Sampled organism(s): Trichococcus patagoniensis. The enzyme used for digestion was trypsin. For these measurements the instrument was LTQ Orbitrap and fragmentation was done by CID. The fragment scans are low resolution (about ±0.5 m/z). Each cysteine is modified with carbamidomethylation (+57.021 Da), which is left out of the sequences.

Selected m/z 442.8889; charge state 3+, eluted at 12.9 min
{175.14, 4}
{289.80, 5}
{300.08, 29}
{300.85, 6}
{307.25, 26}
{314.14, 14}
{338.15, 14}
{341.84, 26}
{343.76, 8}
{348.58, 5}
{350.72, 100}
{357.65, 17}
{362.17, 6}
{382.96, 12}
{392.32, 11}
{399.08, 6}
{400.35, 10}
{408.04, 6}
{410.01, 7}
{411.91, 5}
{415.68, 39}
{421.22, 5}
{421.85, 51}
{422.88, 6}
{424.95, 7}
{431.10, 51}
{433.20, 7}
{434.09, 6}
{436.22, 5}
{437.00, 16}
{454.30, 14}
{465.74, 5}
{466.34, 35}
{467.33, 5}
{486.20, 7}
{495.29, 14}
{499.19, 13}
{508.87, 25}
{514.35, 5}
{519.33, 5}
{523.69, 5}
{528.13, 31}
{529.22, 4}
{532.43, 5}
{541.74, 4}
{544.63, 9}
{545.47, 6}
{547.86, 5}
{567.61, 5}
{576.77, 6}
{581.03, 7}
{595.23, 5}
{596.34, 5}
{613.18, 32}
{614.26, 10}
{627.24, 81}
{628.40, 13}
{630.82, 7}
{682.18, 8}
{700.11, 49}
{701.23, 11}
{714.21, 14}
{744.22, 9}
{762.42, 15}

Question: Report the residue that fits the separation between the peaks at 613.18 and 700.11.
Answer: Here the gap is 86.93, a match for serine (S) with its residue mass of 87.03.

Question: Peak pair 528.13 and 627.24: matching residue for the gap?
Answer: The spacing comes out at 99.11. That corresponds to valine (V), residue mass 99.07.

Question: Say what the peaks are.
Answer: y5++ 350.72; b5 627.24; b7++ 431.10; y5 700.11; y3 466.34; y4 613.18; b4 528.13; y4++ 307.25; b6++ 357.65; p-H2O+++ 437.00; y2 338.15; b5++ 314.14; b8++ 495.29; b6 714.21; b5 13C 628.40; y5 13C 701.23; y6++ 400.35; y4 13C 614.26; b9++ 576.77; b3 399.08; y3 13C 467.33; y1 175.14

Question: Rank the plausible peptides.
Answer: LREEVSM(ox)QYR (99%)

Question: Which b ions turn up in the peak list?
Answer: b3, b4, b5, b6, b7, b8 and b9.

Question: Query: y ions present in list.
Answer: y1, y2, y3, y4, y5 and y6.